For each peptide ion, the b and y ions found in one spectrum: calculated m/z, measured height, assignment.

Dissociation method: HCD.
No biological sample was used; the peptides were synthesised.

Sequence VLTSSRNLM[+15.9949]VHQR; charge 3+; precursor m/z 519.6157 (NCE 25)
175.119 1 <y1+>, 213.160 14 <b2+>, 220.622 1 <y3++>, 303.178 1 <y2+>, 314.207 1 <b3+>, 436.253 1 <b8++>,
440.236 2 <y3+>, 509.771 1 <b9++>, 535.288 1 <y8++>, 539.305 2 <y4+>, 578.804 3 <y9++>, 622.320 12 <y10++>,
672.844 100 <y11++>, 686.340 1 <y5+>, 729.386 16 <y12++>

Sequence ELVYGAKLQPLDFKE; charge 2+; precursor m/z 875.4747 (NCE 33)
148.060 1 <y1+>, 243.134 100 <b2+>, 276.155 34 <y2+>, 342.202 28 <b3+>, 423.224 27 <y3+>, 501.785 1 <b9++>,
538.251 9 <y4+>, 559.316 1 <y9++>, 562.287 2 <b5+>, 594.835 1 <y10++>, 623.346 2 <y11++>, 633.324 5 <b6+>,
651.335 2 <y5+>, 704.877 6 <y12++>, 748.388 33 <y6+>, 754.411 3 <y13++>, 761.419 3 <b7+>, 801.948 1 <b14++>,
810.953 1 <y14++>, 874.503 9 <b8+>, 876.446 2 <y7+>, 989.530 5 <y8+>, 1002.562 11 <b9+>, 1099.615 1 <b10+>,
1117.625 5 <y9+>, 1188.662 3 <y10+>, 1212.699 1 <b11+>, 1245.684 12 <y11+>, 1327.726 6 <b12+>, 1408.747 12 <y12+>,
1474.794 1 <b13+>, 1507.816 3 <y13+>

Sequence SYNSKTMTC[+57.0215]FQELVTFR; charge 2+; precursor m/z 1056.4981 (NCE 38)
175.119 79 <y1+>, 251.103 100 <b2+>, 322.187 23 <y2+>, 365.146 44 <b3+>, 423.235 62 <y3+>, 452.178 31 <b4+>,
522.303 48 <y4+>, 580.273 7 <b5+>, 635.388 61 <y5+>, 681.320 43 <b6+>, 764.430 31 <y6+>, 892.489 38 <y7+>,
1039.557 67 <y8+>, 1199.588 72 <y9+>, 1300.635 98 <y10+>, 1431.676 79 <y11+>, 1532.724 93 <y12+>

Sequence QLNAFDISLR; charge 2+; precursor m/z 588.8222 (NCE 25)
175.119 9 <y1+>, 242.150 37 <b2+>, 288.203 7 <y2+>, 356.193 7 <b3+>, 375.235 43 <y3+>, 375.711 1 <y6++>,
427.230 8 <b4+>, 468.251 9 <y8++>, 488.319 32 <y4+>, 524.793 3 <y9++>, 574.298 3 <b5+>, 603.346 84 <y5+>,
689.325 2 <b6+>, 750.414 95 <y6+>, 821.452 39 <y7+>, 935.495 100 <y8+>, 1048.579 7 <y9+>

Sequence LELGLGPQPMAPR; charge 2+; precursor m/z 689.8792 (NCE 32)
175.119 7 <y1+>, 243.134 42 <b2+>, 272.172 16 <y2+>, 343.209 8 <y3+>, 356.218 4 <b3+>, 398.710 8 <y7++>,
413.239 16 <b4+>, 427.221 6 <y8++>, 474.249 2 <y4+>, 483.763 3 <y9++>, 512.274 3 <y10++>, 526.324 1 <b5+>,
568.816 5 <y11++>, 571.302 49 <y5+>, 583.345 2 <b6+>, 699.361 3 <y6+>, 796.413 58 <y7+>, 853.435 100 <y8+>,
966.519 16 <y9+>, 1023.540 42 <y10+>, 1036.550 1 <b10+>, 1136.625 20 <y11+>, 1265.667 2 <y12+>

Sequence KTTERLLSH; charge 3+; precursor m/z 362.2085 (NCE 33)
156.077 100 <y1+>, 243.109 23 <y2+>, 356.193 4 <y3+>, 377.714 3 <y6++>, 428.238 7 <y7++>, 478.762 13 <y8++>,
754.421 6 <y6+>, 855.468 5 <y7+>

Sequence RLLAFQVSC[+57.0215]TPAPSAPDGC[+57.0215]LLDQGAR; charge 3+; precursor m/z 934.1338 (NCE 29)
175.119 15 <y1+>, 303.178 12 <y3+>, 365.224 7 <b6++>, 414.758 12 <b7++>, 431.236 30 <y4+>, 458.274 10 <b8++>,
546.263 12 <y5+>, 601.285 85 <y11++>, 601.382 5 <b5+>, 636.804 16 <y12++>, 659.347 12 <y6+>, 672.858 10 <b12++>,
728.846 65 <y14++>, 772.431 6 <y7+>, 812.891 25 <y16++>, 828.509 25 <b7+>, 863.415 8 <y17++>, 915.541 11 <b8+>,
932.462 6 <y8+>, 934.970 98 <b18++>, 989.483 21 <y9+>, 1075.572 13 <b9+>, 1104.510 9 <y10+>, 1176.619 44 <b10+>,
1201.563 100 <y11+>, 1272.600 8 <y12+>, 1344.709 58 <b12+>, 1359.632 9 <y13+>, 1456.685 40 <y14+>, 1528.794 9 <b14+>,
1599.831 17 <b15+>, 1624.775 11 <y16+>

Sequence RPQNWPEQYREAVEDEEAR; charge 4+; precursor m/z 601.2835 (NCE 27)
175.119 3 <y1+>, 246.156 12 <y2+>, 254.161 10 <b2+>, 310.138 1 <y5++>, 341.675 11 <b5++>, 374.659 1 <y6++>,
375.199 9 <y3+>, 382.220 6 <b3+>, 390.201 3 <b6++>, 424.193 1 <y7++>, 454.722 2 <b7++>, 495.573 1 <b11+++>,
496.263 42 <b4+>, 504.241 13 <y4+>, 519.252 2 <b12+++>, 574.264 28 <y14+++>, 602.284 3 <y10++>, 619.268 23 <y5+>,
636.290 2 <y15+++>, 682.342 34 <b5+>, 683.815 12 <y11++>, 742.855 7 <b11++>, 747.845 26 <y12++>, 778.374 29 <b12++>,
812.366 26 <y13++>, 827.908 26 <b13++>, 847.379 3 <y7+>, 860.892 100 <y14++>, 892.429 8 <b14++>, 908.437 3 <b7+>,
949.943 5 <b15++>, 953.932 1 <y15++>, 1014.464 1 <b16++>, 1047.459 1 <y9+>

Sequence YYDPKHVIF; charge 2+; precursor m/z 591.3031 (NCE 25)
166.086 13 <y1+>, 279.170 36 <y2+>, 327.134 30 <b2+>, 370.726 10 <y6++>, 402.687 7 <b6++>, 428.240 12 <y7++>,
442.161 36 <b3+>, 452.222 56 <b7++>, 508.764 100 <b8++>, 509.771 8 <y8++>, 515.298 7 <y4+>, 643.393 3 <y5+>,
740.445 55 <y6+>, 804.367 14 <b6+>, 855.472 49 <y7+>, 903.436 80 <b7+>, 1016.520 9 <b8+>, 1018.536 9 <y8+>

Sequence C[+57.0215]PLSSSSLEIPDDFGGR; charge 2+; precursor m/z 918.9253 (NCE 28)
175.119 2 <y1+>, 258.091 6 <b2+>, 289.162 5 <y3+>, 371.175 50 <b3+>, 436.230 20 <y4+>, 458.207 17 <b4+>,
545.239 4 <b5+>, 551.257 10 <y5+>, 632.271 2 <b6+>, 719.303 2 <b7+>, 763.337 100 <y7+>, 790.384 2 <y15++>,
832.387 5 <b8+>, 838.910 7 <y16++>, 876.421 28 <y8+>, 961.430 15 <b9+>, 1005.464 25 <y9+>, 1074.514 17 <b10+>,
1118.548 14 <y10+>, 1205.580 17 <y11+>, 1292.612 18 <y12+>, 1379.644 19 <y13+>, 1466.676 21 <y14+>, 1579.760 4 <y15+>

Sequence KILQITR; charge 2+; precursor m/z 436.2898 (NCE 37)
175.119 19 <y1+>, 242.186 3 <b2+>, 276.167 6 <y2+>, 355.270 1 <b3+>, 389.251 11 <y3+>, 517.309 24 <y4+>,
630.393 100 <y5+>, 743.477 45 <y6+>

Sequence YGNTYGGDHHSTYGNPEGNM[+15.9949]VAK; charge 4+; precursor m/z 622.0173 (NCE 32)
147.113 13 <y1+>, 218.150 10 <y2+>, 221.092 21 <b2+>, 317.218 5 <y3+>, 335.135 19 <b3+>, 431.210 100 <y8++>,
436.183 12 <b4+>, 464.254 5 <y4+>, 504.204 6 <b14+++>, 542.219 5 <b15+++>, 578.297 5 <y5+>, 595.237 5 <b11++>,
599.246 3 <b5+>, 635.318 95 <y6+>, 645.760 17 <b12++>, 713.289 6 <b7+>, 727.292 6 <b13++>, 755.803 20 <b14++>,
764.361 27 <y7+>, 812.824 68 <b15++>, 861.413 33 <y8+>, 1189.466 10 <b11+>, 1290.513 3 <b12+>

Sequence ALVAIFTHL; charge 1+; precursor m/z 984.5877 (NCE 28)
185.128 8 <b2+>, 269.161 98 <y2+>, 284.197 39 <b3+>, 355.234 92 <b4+>, 370.208 75 <y3+>, 468.318 47 <b5+>,
517.277 100 <y4+>, 615.386 34 <b6+>, 630.361 36 <y5+>, 701.398 29 <y6+>, 716.434 30 <b7+>, 800.466 12 <y7+>,
853.493 54 <b8+>